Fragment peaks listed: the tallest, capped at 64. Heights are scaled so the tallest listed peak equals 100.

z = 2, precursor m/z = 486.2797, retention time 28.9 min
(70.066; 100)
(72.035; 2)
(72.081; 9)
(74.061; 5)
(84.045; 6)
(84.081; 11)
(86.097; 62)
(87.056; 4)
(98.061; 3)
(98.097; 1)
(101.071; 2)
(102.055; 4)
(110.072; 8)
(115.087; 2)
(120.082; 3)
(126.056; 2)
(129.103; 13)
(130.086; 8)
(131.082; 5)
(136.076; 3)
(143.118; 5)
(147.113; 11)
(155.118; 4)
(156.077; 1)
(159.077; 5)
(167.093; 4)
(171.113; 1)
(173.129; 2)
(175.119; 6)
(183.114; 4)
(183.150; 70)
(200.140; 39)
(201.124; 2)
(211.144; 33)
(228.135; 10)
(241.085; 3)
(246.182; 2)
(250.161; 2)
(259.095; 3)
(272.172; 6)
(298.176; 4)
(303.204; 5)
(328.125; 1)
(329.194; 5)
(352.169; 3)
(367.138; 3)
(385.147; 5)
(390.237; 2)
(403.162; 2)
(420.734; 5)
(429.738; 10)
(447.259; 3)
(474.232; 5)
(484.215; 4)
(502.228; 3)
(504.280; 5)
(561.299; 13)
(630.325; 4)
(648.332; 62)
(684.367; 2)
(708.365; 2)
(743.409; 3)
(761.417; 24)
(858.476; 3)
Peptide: LPLSGGGSGVK 0.99
Molecular formula: C42H74N12O14
Mass error: +0.1 ppm
Bond coverage: 10 of 10
Order not fixed by the main ion series: none
Peaks accounted for:
m/z 147.113: y1
m/z 246.182: y2
m/z 303.204: y3
m/z 390.237: y4
m/z 447.259: y5
m/z 504.280: y6
m/z 561.299: y7
m/z 648.332: y8
m/z 761.417: y9
m/z 858.476: y10
m/z 429.738: y10(2+)
m/z 211.144: b2
m/z 129.103: y1-18
m/z 130.086: y1-17
m/z 630.325: y8-18
m/z 743.409: y9-18
m/z 420.734: y10-18(2+)
m/z 708.365: b9-18
m/z 183.150: a2
m/z 173.129: internal LS-28
m/z 183.114: internal LS-18
m/z 201.124: internal LS
m/z 298.176: internal PLS
m/z 70.066: imm P
m/z 72.081: imm V
m/z 84.081: imm K-17
m/z 86.097: imm L/I

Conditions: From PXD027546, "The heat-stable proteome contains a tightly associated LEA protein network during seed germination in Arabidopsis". The sample comes from Arabidopsis thaliana. The study follows Arabidopsis seed germination over 72 hours, from dry seed through 24, 36, 48, 60 and 72 hours after imbibition. It focuses on the heat-stable proteome, including late embryogenesis abundant proteins, alongside primary metabolites. Three biological replicates per time point were used for proteomics. The sample: strain: Col-0; genotype: wild type; extract: heat-stable protein fraction. The protease used was trypsin. The fragmentation method was HCD, and the measurements were made on Q Exactive HF.